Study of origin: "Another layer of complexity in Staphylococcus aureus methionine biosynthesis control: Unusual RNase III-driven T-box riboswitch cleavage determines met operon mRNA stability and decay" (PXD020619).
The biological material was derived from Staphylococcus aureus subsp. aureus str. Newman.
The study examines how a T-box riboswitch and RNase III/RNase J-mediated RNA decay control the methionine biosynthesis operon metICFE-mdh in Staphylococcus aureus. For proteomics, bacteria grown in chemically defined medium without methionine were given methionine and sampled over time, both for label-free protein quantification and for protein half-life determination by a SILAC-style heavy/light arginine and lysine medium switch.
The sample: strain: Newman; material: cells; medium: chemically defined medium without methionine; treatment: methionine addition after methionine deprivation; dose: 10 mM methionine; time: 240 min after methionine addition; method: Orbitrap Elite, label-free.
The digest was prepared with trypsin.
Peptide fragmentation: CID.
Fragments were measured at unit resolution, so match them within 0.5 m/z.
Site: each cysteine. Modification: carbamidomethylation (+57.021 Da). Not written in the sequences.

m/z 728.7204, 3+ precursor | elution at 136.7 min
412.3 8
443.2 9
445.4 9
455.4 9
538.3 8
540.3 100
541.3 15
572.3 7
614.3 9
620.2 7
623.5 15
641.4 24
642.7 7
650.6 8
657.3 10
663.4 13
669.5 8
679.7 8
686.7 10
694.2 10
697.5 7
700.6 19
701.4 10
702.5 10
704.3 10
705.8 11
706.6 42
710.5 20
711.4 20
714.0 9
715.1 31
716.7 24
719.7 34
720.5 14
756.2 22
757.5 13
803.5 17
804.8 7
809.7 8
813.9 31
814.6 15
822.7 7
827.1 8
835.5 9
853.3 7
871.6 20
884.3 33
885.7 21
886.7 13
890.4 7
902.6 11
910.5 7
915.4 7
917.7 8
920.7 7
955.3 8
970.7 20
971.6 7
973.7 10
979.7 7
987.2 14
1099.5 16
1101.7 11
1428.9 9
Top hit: LLEGPITFVESIESEPPAQK
Confidence in the match: very strong
PTMs: none
Formula: C99H158N22O33
Calculated mass: 2183.1362 Da
Precursor error: +1.5 ppm
Intensity explained: 38%
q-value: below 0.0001
Protein match: Uncharacterized protein (NWMN_1528, A0A0H3K8V5)
Protein positions: 82-101
Organism: Staphylococcus aureus
Measured neutral mass: 2183.139 Da
Order taken from the database: G4-I6, T7-F8, V9-E10, S11-I12, P17-K20
Ion assignments:
540.3  y(5)
813.9  b(15)-H2O^2
715.1  b(13)^2
641.4  b(12)-H2O^2
885.7  y(8)
970.7  b(9) or y(18)-H2O^2
871.6  b(8) or b(16)^2
1099.5  b(10)
623.5  b(6)
541.3  y(5) 13C
657.3  y(12)^2
1428.9  b(13)
443.2  y(4)
669.5  y(6)
650.6  b(12)^2
979.7  y(18)^2
915.4  y(17)^2